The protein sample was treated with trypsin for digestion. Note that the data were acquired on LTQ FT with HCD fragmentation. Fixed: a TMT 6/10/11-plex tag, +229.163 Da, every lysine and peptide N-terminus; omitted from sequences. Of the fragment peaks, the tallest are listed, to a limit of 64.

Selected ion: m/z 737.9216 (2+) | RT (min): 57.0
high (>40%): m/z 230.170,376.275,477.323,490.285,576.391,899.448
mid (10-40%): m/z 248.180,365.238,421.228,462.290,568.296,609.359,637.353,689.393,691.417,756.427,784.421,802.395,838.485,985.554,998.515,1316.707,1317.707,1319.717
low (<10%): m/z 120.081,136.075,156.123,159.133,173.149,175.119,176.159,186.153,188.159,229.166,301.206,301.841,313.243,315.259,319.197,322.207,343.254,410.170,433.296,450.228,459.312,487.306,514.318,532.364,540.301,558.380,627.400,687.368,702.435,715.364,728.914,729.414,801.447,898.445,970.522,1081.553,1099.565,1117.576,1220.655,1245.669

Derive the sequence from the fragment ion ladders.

The precursor m/z of 737.9216 at charge 2+ translates to a neutral mass of 1473.829 Da.

y series (read from the C-terminus; start 19.018, water plus a proton):
y1 376.275: +357.257 = K(+229.16)
y2 477.323: +101.048 = T
y3 576.391: +99.068 = V
y4 691.417: +115.026 = D
y5 838.485: +147.068 = F
y6 985.554: +147.069 = F
From the final y ion to the whole peptide (MH+): 489.28 = possibly L/I + M(+15.99), or P + Y, after taking off the terminal +229.16

Reading from the N-terminal end, the b series starts at a proton (1.007):
b2 490.285: +489.278 = possibly L/I + M(+15.99), or P + Y, after taking off the terminal +229.16
b3 637.353: +147.068 = F
b4 784.421: +147.068 = F
b5 899.448: +115.027 = D
b6 998.515: +99.067 = V
b7 1099.565: +101.050 = T
End of the b ladder to MH+ - H2O: 357.26 = K(+229.16)

So far the sequence reads {489.278}FFDVTK, with masses in place of the unread parts.

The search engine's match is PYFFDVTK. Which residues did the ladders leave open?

- [TMT6plex]-PY: calculated 489.279, observed 489.278
Its calculated mass is 1473.827 Da, and the precursor gives 1473.829.

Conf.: 0.99
Ions assigned: 376.275 y1 | 477.323 y2 | 576.391 y3 | 691.417 y4 | 838.485 y5 | 985.554 y6 | 490.285 b2 | 637.353 b3 | 784.421 b4 | 899.448 b5 | 998.515 b6 | 1099.565 b7 | 459.312 y2-H2O | 558.380 y3-H2O | 1081.553 b7-H2O | 462.290 a2 | 609.359 a3 | 756.427 a4 | 970.522 a6 | 728.914 precursor-H2O 2+ | 410.170 int(FFD) | 120.081 imm. F | 136.075 imm. Y | 230.170 whole tag | 729.414 precursor-H2O 2+ isotope